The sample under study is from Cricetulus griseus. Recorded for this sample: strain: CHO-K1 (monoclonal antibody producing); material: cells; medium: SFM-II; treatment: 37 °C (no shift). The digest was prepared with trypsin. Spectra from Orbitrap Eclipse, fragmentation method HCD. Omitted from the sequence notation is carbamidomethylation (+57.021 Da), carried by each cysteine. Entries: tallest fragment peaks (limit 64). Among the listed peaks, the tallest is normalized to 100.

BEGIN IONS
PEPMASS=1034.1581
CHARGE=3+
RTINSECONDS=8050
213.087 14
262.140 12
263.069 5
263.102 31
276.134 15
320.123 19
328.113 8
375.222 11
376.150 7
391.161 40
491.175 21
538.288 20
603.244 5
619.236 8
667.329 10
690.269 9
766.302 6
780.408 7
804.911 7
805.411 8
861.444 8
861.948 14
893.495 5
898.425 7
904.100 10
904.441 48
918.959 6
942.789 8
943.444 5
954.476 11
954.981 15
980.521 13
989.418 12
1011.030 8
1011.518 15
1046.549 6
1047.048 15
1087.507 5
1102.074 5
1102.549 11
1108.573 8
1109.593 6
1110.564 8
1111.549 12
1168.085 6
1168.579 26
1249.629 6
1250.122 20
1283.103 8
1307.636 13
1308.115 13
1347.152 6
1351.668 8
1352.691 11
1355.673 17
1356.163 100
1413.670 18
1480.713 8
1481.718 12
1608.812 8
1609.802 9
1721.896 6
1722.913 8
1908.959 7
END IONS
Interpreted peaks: 262.14 y2 +DK, 375.22 y3 +L, 538.29 y4 +Y, 667.33 y5 +E, 780.41 y6 +L, 893.50 y7 +L, 980.52 y8 +S, 1108.57 y9 +Q, 1351.67 y11 +NE, 1480.71 y12 +E, 1608.81 y13 +K, 804.91 y13++, 1721.90 y14 +I, 861.44 y14++, 918.96 y15++ +D, 954.48 y16++ +A, 1011.03 y17++ +L, 1046.55 y18++ +A, 1110.56 y19++ +Q, 1168.09 y20++ +D, 1249.63 y21++ +Y, 1355.67 y23++ +PD, 276.13 b3 +AGF, 391.16 b4 +D, 603.24 b6 +PD, 766.30 b7 +Y, 1102.07 y19-NH3++, 1347.15 y23-NH3++, 320.12 GFD internal, 328.11 DPD internal, 376.15 PDY internal, 491.18 DPDY internal, 619.24 PDYDQ internal, 690.27 PDYDQA internal, 805.41 y13++ M+1, 861.95 y14++ M+1, 954.98 y16++ M+1, 1047.05 y18++ M+1, 1481.72 y12 M+1, 1609.80 y13 M+1, 1722.91 y14 M+1
Plausible peptides:
1. AGFDPDYDQALADIKENEQSLLEYLDK: 99%
Molecular formula: C137H206N32O50
Precursor error: -1.2 ppm
Explained intensity: 51%
Bonds covered: 21 of 26
Precursor neutral mass: 3099.452 Da
Stretches of unproven order: A1-F3, P5-D6, N17-E18, D26-K27